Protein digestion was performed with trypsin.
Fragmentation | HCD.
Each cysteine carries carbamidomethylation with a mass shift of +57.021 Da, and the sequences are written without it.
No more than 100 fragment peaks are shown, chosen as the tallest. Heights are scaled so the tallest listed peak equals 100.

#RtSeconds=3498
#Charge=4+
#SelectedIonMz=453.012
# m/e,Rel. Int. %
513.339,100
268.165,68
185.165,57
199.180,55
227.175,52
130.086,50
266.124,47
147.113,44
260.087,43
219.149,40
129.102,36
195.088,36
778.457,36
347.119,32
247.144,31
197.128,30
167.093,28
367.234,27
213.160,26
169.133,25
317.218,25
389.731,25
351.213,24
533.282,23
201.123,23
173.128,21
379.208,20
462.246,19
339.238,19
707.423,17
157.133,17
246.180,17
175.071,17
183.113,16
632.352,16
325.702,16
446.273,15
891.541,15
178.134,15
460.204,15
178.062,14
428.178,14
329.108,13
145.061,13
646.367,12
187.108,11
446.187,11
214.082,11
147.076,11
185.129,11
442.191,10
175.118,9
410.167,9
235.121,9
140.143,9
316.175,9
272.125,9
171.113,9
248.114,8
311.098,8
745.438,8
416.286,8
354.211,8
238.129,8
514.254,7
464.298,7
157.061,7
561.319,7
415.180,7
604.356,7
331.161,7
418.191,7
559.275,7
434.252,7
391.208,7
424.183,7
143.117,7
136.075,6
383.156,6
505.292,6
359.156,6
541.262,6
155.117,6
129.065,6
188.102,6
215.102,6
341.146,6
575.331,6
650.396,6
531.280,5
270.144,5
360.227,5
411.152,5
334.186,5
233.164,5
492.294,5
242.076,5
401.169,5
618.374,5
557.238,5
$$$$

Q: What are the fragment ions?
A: 147.113 y1 +K, 246.180 y2 +V, 317.218 y3 +A, 416.286 y4 +V, 513.339 y5 +P, 650.396 y6 +H, 325.702 y6^2, 707.423 y7 +G, 354.211 y7^2, 778.457 y8 +A, 389.731 y8^2, 891.541 y9 +L, 446.273 y9^2, 201.123 b2 +LS, 460.204 b5 +SGD, 559.275 b6 +V, 129.102 y1-H2O, 130.086 y1-NH3, 183.113 b2-H2O, 270.144 b3-H2O, 442.191 b5-H2O, 541.262 b6-H2O, 173.128 a2, 531.280 a6, 242.076 internal-SGD-H2O, 260.087 internal-SGD, 266.124 internal-AGH, 268.165 internal-PVA, 272.125 internal-GDV, 334.186 internal-HPV, 347.119 internal-SSGD, 359.156 internal-SGDV, 360.227 internal-FVI, 367.234 internal-PVAV, 379.208 internal-LAGH, 391.208 internal-GHPV

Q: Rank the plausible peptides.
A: LSSGDVFVILAGHPVAVK (confidence 0.99)

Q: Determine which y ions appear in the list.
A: y1, y2, y3, y4, y5, y6, y7, y8 and y9.

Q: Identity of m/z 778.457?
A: Assignment for m/z 778.457: y8, i.e. the last 8 residues (AGHPVAVK), charge 1+.